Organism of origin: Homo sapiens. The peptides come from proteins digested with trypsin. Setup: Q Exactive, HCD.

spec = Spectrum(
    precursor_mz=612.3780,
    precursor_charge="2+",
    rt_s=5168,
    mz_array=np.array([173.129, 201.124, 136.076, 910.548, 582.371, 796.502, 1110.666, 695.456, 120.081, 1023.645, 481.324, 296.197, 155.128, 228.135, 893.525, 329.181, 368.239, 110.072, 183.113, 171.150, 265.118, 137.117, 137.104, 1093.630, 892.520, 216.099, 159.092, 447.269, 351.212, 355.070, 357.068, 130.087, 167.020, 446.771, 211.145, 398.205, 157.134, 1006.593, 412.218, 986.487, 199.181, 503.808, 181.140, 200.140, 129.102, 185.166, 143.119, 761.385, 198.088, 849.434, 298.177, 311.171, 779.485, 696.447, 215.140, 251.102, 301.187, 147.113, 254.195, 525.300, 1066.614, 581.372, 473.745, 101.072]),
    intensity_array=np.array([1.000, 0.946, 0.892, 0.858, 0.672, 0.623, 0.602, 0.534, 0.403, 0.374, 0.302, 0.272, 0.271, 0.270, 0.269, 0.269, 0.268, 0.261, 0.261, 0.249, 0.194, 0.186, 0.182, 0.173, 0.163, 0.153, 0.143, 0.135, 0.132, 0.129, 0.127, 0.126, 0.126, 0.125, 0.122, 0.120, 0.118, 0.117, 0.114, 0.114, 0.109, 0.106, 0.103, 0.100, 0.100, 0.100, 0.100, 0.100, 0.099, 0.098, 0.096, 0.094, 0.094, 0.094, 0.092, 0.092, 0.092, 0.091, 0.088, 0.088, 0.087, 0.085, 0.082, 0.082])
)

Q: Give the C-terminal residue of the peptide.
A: K (lysine).

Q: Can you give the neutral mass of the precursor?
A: 1222.741 Da, found by subtracting 1.00728 from the m/z and multiplying the difference by 2.

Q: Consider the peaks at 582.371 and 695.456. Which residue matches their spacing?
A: Peak-to-peak difference 113.085; matches leucine or isoleucine (L/I), residue mass 113.084.

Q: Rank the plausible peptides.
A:
- ISLNTLTLNVK(+8.01), firm, 99%

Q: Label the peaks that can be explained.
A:
mz,ion
155.128,y1
254.195,y2
368.239,y3
481.324,y4
582.371,y5
695.456,y6
796.502,y7
910.548,y8
1110.666,y10
201.124,b2
137.117,y1-H2O
351.212,y3-NH3
779.485,y7-NH3
893.525,y8-NH3
446.771,y8-H2O++
503.808,y9-NH3++
1093.630,y10-NH3
183.113,b2-H2O
296.197,b3-H2O
173.129,a2
198.088,int(NT-H2O)
200.140,int(LN-CO)
215.140,int(TL)
216.099,int(NT)
228.135,int(LN)
311.171,int(LNT-H2O)
329.181,int(LNT)
447.269,y8-H2O++ M+1

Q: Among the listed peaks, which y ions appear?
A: y1, y2, y3, y4, y5, y6, y7, y8 and y10.